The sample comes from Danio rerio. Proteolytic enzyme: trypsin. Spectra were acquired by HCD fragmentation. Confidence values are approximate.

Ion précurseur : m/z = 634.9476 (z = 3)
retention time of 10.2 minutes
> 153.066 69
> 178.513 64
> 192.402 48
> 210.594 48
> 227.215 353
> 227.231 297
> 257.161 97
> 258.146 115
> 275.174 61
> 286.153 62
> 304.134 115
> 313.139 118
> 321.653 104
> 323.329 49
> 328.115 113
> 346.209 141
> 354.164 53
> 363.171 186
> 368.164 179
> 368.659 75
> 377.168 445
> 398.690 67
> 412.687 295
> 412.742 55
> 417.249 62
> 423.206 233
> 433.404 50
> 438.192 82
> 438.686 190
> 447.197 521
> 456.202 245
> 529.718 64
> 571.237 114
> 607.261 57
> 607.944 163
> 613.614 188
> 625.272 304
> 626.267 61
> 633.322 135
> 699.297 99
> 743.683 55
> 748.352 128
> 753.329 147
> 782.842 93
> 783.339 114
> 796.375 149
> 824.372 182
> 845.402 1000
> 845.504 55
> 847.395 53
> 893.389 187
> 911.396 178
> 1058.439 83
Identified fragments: [(275.174, "y2"), (346.209, "y3"), (417.249, "y4"), (633.322, "y6"), (748.352, "y7"), (845.402, "y8"), (286.153, "b2"), (423.206, "b3"), (625.272, "b5"), (313.139, "b5(2+)"), (753.329, "b6"), (377.168, "b6(2+)"), (824.372, "b7"), (412.687, "b7(2+)"), (911.396, "b8"), (456.202, "b8(2+)"), (1058.439, "b9"), (529.718, "b9(2+)"), (257.161, "y2-H2O"), (258.146, "y2-NH3"), (607.261, "b5-H2O"), (304.134, "b5-H2O(2+)"), (368.164, "b6-H2O(2+)"), (368.659, "b6-NH3(2+)"), (893.389, "b8-H2O"), (447.197, "b8-H2O(2+)"), (796.375, "a7"), (613.614, "precursor-CH4SO(3+)"), (328.115, "PDD internal"), (571.237, "PDDTAA internal")]
Plausible peptides:
1. ERHSDQASM[+15.9949]PDDTAAQK, 99%
Calculated mass: 1901.8174 Da | Precursor error: +1.9 ppm | Bonds covered: 12 of 16 | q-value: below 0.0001 | Protein: Myosin-9 isoform X1 (myh9b, A0AC58J082) | Observed mass: 1901.821 Da | Residues the ladder does not order: E1-R2, S4-D5, D12-T13, Q16-K17